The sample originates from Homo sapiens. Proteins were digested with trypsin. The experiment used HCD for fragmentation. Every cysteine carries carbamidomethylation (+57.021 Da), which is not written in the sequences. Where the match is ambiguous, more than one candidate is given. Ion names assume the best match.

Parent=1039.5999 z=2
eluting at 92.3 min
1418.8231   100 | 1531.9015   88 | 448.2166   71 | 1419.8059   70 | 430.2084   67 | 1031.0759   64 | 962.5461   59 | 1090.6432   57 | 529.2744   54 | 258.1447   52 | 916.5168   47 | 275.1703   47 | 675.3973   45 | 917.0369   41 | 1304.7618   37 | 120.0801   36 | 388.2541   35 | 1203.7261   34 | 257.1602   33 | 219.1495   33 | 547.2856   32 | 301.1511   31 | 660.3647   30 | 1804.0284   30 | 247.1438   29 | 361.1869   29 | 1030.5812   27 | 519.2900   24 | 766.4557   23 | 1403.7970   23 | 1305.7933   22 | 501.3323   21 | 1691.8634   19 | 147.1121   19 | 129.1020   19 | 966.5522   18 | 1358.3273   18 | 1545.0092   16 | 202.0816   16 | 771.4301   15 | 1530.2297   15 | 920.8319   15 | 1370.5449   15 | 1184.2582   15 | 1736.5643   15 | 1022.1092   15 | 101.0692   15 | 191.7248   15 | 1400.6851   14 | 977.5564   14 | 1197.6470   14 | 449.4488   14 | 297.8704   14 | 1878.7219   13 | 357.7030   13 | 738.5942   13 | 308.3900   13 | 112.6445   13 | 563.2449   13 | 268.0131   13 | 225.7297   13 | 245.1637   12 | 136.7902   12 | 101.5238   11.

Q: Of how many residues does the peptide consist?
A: Peptide length = 19 residues.

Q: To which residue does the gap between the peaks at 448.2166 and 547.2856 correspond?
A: Subtraction gives 99.0690, which matches the residue mass of valine (V) (99.0684).

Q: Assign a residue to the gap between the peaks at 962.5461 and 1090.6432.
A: It works out to 128.0971, which fits lysine (K) (residue mass 128.0950).

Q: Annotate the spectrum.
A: 147.1121 is y(1); 275.1703 is y(2); 388.2541 is y(3); 501.3323 is y(4); 675.3973 is y(6); 962.5461 is y(9); 1090.6432 is y(10); 1203.7261 is y(11); 1304.7618 is y(12); 1418.8231 is y(13); 1531.9015 is y(14); 766.4557 is y(14)++; 916.5168 is y(17)++; 247.1438 is b(2); 361.1869 is b(3); 448.2166 is b(4); 547.2856 is b(5); 660.3647 is b(6); 1403.7970 is b(13); 1804.0284 is b(17); 966.5522 is b(18)++; 129.1020 is y(1)-H2O; 257.1602 is y(2)-H2O; 258.1447 is y(2)-NH3; 430.2084 is b(4)-H2O; 529.2744 is b(5)-H2O; 219.1495 is a(2); 519.2900 is a(5); 1030.5812 is precursor-H2O++; 1031.0759 is precursor-NH3++; 202.0816 is int NS; 301.1511 is int VNS; 101.0692 is imm. Q; 120.0801 is imm. F

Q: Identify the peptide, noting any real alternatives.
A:
1) FVNSVINTLKSTVSSLLQK (almost certain)

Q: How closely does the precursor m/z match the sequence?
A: +3.3 ppm, based on a calculated m/z of 1039.5964.

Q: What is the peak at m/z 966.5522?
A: For m/z 966.5522, the assignment is b(18)++: the first 18 residues (FVNSVINTLKSTVSSLLQ), charge 2+.

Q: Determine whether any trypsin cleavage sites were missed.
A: Missed sites: 1, after K10.

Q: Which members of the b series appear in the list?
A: b2, b3, b4, b5, b6, b13, b17 and b18.